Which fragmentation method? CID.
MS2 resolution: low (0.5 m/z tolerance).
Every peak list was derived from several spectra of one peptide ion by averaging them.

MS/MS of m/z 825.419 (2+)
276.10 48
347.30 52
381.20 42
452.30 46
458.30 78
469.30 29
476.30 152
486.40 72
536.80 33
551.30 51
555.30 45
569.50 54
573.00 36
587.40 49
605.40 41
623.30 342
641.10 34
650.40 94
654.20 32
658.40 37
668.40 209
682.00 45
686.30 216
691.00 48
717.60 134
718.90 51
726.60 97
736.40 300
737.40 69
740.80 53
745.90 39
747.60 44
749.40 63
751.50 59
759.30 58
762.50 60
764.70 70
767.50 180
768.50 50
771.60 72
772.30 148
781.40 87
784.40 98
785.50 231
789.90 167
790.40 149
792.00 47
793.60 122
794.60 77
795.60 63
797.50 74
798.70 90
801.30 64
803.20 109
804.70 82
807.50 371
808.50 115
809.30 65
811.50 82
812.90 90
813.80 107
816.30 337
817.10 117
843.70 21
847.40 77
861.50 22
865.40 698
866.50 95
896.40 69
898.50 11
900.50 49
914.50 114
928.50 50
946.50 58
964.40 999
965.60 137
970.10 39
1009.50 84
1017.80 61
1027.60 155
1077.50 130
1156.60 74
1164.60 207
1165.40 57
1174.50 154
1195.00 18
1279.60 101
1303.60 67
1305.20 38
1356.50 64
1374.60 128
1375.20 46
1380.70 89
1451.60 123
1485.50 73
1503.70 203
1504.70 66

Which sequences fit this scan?
VVATDSIVELM[Oxidation]EAEK
Probability correct: 0.99
Alternative assignments: -

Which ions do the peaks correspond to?
276.10 = y2, 347.30 = y3, 476.30 = y4, 623.30 = y5, 736.40 = y6, 865.40 = y7, 964.40 = y8, 1077.50 = y9, 1164.60 = y10, 1279.60 = y11, 1380.70 = y12, 691.00 = y12²⁺, 1451.60 = y13, 726.60 = y13²⁺, 486.40 = b5, 686.30 = b7, 785.50 = b8, 914.50 = b9, 1027.60 = b10, 1174.50 = b11, 1303.60 = b12, 1374.60 = b13, 1503.70 = b14, 847.40 = y7-H2O, 946.50 = y8-H2O, 555.30 = b6-H2O, 668.40 = b7-H2O, 767.50 = b8-H2O, 896.40 = b9-H2O, 1009.50 = b10-H2O, 1156.60 = b11-H2O, 658.40 = a7, 816.30 = parent-H2O²⁺, 737.40 = y6+i, 768.50 = b8-H2O+i, 866.50 = y7+i, 965.60 = y8+i, 1165.40 = y10+i, 1504.70 = b14+i

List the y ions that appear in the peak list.
y2, y3, y4, y5, y6, y7, y8, y9, y10, y11, y12 and y13.

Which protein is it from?
NADPH--cytochrome P450 reductase (ccr1, P36587), residues 36 to 50.